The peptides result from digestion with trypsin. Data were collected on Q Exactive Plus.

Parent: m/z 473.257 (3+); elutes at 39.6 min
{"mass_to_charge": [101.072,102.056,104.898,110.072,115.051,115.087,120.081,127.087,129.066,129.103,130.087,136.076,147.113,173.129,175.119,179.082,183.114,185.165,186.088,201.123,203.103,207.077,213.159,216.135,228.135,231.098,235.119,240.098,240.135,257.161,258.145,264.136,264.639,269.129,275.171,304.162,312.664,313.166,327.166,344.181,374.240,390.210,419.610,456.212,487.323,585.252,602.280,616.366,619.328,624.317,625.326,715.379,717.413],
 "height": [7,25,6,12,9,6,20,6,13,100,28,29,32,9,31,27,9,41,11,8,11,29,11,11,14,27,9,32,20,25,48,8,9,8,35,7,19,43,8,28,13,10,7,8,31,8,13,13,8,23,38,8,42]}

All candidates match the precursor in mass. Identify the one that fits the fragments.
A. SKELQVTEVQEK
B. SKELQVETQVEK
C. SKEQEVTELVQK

The peptide is SKEQEVTELVQK (C). Per candidate, the matched b and y ions number 2 for A, 2 for B and 8 for C.

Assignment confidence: 0.99
Fragment matches: imm(Q) 101.072, imm(E) 102.056, y1-H2O 129.103, y1-NH3 130.087, y1 147.113, b2 216.135, y2-H2O 257.161, y2-NH3 258.145, y2 275.171, b3-H2O 327.166, internal TEL 344.181, y3 374.240, b4-NH3 456.212, y4 487.323, b5-NH3 585.252, b5 602.280, y5 616.366, y6 717.413